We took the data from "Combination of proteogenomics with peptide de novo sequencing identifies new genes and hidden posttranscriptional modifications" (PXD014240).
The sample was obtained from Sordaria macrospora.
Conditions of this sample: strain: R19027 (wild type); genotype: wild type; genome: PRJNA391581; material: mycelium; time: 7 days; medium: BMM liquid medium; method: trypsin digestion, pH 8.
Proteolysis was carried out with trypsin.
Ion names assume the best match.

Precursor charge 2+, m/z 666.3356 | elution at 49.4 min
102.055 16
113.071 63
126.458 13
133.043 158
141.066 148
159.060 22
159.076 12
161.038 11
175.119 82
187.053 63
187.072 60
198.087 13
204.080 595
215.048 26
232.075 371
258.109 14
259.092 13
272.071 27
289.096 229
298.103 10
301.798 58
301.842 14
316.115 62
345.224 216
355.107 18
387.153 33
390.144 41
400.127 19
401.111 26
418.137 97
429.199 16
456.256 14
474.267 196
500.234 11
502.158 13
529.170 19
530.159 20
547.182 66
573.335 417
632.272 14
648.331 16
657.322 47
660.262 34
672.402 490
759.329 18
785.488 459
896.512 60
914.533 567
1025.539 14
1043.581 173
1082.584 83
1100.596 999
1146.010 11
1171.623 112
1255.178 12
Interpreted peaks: imm(E) = 102.055, a1 = 133.043, internal GE-CO = 159.076, y1 = 175.119, internal GE = 187.072, a2 = 204.080, b2 = 232.075, internal AGE = 258.109, internal EE = 259.092, b3 = 289.096, internal GEE-H2O = 298.103, internal GEE = 316.115, y3 = 345.224, internal AGEE = 387.153, a4 = 390.144, b4-H2O = 400.127, b4 = 418.137, internal GEEL = 429.199, y4-H2O = 456.256, y4 = 474.267, b5-H2O = 529.170, b5 = 547.182, y5 = 573.335, a6 = 632.272, parent-H2O²⁺ = 657.322, b6 = 660.262, y6 = 672.402, b7 = 759.329, y7 = 785.488, y8-H2O = 896.512, y8 = 914.533, y9 = 1043.581, y10-H2O = 1082.584, y10 = 1100.596, y11 = 1171.623
ID: C[+57.0215]AGEELVVEGLR
Estimated confidence: 99%
Could also be: none close
Calculated monoisotopic mass: 1330.6551 Da
Error: +1.2 ppm
Bonds covered: 10 of 11
Source protein: Rab GDP dissociation inhibitor (SMACR_01701, A0A8S9A132)
Protein positions: 446-457
Protein's organism: Sordaria macrospora
Neutral mass: 1330.657 Da
Residues whose order the peaks leave open: G10-L11